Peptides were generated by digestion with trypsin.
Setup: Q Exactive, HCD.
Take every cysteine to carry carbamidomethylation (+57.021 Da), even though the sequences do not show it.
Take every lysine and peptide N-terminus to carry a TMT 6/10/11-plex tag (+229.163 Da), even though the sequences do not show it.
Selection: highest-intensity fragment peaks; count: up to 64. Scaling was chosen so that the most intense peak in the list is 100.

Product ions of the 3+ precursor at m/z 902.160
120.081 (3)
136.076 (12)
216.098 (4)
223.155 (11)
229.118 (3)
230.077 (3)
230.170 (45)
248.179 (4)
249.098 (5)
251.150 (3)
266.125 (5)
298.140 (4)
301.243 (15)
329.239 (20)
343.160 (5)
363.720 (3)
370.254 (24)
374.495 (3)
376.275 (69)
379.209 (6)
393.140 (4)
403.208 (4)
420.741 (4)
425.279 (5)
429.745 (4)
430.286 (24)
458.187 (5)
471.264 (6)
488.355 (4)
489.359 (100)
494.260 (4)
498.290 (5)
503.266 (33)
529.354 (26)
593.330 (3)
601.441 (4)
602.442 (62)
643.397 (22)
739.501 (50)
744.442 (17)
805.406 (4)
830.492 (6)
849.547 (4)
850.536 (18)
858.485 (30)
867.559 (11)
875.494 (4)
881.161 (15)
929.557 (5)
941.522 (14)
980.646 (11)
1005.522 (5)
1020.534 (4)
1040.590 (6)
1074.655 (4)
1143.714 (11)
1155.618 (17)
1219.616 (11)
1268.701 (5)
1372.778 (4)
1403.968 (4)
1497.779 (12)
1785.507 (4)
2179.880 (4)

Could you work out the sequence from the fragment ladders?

The precursor, m/z 902.160 with charge state 3+, has neutral mass 2703.458 Da.

Take water plus a proton (19.018) as the start and read the y series from the C-terminus:
y1 376.275: +357.257 = K(+229.16)
y2 489.359: +113.084 = L/I
y3 602.442: +113.083 = L/I
y4 739.501: +137.059 = H
y5 867.559: +128.058 = Q
y6 980.646: +113.087 = L/I
y7 1143.714: +163.068 = Y
y9 1372.778: +229.064 = a gap that could be D + N
From the last y ion to the intact peptide (MH+): 1331.69 = a gap that this step does not resolve

b series, N-terminal residue first, counted from a proton (1.007):
b1 329.239: +328.232 = V with the terminal +229.16
b2 430.286: +101.047 = T
b3 529.354: +99.068 = V
b4 643.397: +114.043 = N
b5 744.442: +101.045 = T
b6 858.485: +114.043 = N
b7 1005.522: +147.037 = M(+15.99)
b9 1219.616: +214.094 = a gap that could be D + V

From b 1219.616, y 1372.778 and the neutral mass: 113.08 = L/I

Sequence with mass gaps: VTVNTNM[Oxidation][214.094 Da]L[229.064 Da]YLQHLLK. L stands for leucine or isoleucine, which have the same mass.

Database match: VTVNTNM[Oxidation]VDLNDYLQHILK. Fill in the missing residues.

- VD: calculated 214.095, observed 214.094
- ND: calculated 229.070, observed 229.064
The whole peptide comes to 2703.467 Da, against 2703.458 measured.

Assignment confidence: 99%
Ions assigned: 136.08: imm Y, 216.10: NT internal, 223.16: HI-28 internal, 229.12: DL internal, 230.08: ND internal, 230.17: cleaved tag, 251.15: HI internal, 266.13: QH internal, 301.24: a1, 329.24: b1, 343.16: DLN internal, 370.25: y4^2+, 376.28: y1, 379.21: LQH internal, 393.14: NDY internal, 430.29: b2, 458.19: DLND internal, 489.36: y2, 529.35: b3, 602.44: y3, 643.40: b4, 739.50: y4, 744.44: b5, 830.49: a6, 850.54: y5-17, 858.49: b6, 867.56: y5, 941.52: b7-64, 980.65: y6, 1005.52: b7, 1040.59: b8-64, 1143.71: y7, 1155.62: b9-64, 1219.62: b9, 1268.70: b10-64, 1372.78: y9, 1497.78: b12-64